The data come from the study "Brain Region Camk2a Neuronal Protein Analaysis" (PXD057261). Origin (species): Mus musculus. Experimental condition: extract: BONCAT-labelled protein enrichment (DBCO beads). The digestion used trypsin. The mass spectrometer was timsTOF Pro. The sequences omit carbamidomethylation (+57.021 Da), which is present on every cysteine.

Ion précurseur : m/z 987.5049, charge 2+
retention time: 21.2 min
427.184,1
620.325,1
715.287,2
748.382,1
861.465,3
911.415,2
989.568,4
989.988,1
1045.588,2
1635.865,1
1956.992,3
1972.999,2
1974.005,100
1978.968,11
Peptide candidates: {"(pyro)-QLDSSNSTIAILQTEKDK": 0.90}
PTMs: cyclisation to pyroglutamate on the N-terminus | Elemental formula: C83H140N22O33 | Matched intensity: 83%
Labelled peaks:
427.184,1 <b(4)+>
620.325,1 <y(5)+>
715.287,2 <b(7)+>
748.382,1 <y(6)+>
861.465,3 <y(7)+>
911.415,2 <b(9)-H2O+>
989.568,4 <none>
989.988,1 <none>
1045.588,2 <y(9)+>
1635.865,1 <none>
1956.992,3 <none>
1972.999,2 <none>
1974.005,100 <precursor+>
1978.968,11 <none>